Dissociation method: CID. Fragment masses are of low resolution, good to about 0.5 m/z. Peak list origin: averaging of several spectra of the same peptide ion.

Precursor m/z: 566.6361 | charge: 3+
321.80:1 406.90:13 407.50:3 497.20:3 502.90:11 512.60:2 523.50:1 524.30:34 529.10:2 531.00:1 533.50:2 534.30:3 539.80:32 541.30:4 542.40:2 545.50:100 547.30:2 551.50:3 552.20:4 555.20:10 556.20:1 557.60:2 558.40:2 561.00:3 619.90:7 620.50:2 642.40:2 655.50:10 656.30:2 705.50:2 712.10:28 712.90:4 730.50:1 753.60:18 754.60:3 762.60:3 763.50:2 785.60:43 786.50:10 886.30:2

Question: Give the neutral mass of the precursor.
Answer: By the relation M = (m/z − 1.00728) × 3, M is 1696.886 Da.

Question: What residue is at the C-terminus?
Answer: R = arginine.

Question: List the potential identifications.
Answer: {"KM(ox)LAHC(cam)EAVTPIRR": "almost certain, 99%"}

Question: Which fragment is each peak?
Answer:
y4: 541.30
y7++: 406.90
y9++: 551.50
y10++: 619.90
y11++: 655.50
y12++: 712.10
y13++: 785.60
b7: 886.30
b13++: 762.60
b13-H2O++: 753.60
y13+++ or y4-NH3: 524.30
y4 13C: 542.40

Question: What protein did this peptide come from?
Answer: Enoyl-[acyl-carrier-protein] reductase [NADH] FabI (fabI, P0AEK4), residues 205 to 218.

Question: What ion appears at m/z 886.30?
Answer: The ion b7 accounts for m/z 886.30: the first 7 residues (KMLAHCE), charge 1+.

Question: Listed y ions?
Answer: y4, y7, y9, y10, y11, y12 and y13.

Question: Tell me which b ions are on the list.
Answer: b7 and b13.